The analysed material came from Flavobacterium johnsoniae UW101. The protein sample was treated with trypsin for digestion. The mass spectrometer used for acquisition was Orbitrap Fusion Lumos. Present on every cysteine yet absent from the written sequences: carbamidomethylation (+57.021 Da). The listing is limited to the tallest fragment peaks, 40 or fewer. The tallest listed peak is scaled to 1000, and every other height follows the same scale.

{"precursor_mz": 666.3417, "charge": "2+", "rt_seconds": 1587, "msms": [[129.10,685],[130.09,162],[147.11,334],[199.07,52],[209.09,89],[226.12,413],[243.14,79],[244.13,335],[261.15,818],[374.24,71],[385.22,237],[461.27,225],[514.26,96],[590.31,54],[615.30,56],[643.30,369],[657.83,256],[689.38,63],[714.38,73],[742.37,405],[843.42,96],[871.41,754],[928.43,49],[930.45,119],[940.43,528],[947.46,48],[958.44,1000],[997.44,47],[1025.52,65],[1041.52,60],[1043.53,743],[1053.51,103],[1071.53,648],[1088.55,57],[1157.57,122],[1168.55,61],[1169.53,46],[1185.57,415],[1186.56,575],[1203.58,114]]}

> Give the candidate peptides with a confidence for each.
RIDEEVESINK
Chance of being right: 0.99
Other possibilities: none close

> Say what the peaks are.
129.10 y1-H2O, 130.09 y1-NH3, 147.11 y1, 243.14 y2-H2O, 244.13 y2-NH3, 261.15 y2, 374.24 y3, 385.22 b3, 461.27 y4, 514.26 b4, 590.31 y5, 615.30 a5, 643.30 b5, 657.83 prec-NH3++, 689.38 y6, 714.38 a6, 742.37 b6, 843.42 a7, 871.41 b7, 930.45 y8-NH3, 940.43 b8-H2O, 947.46 y8, 958.44 b8, 1043.53 a9, 1053.51 b9-H2O, 1071.53 b9, 1157.57 y10-H2O, 1168.55 b10-NH3, 1185.57 b10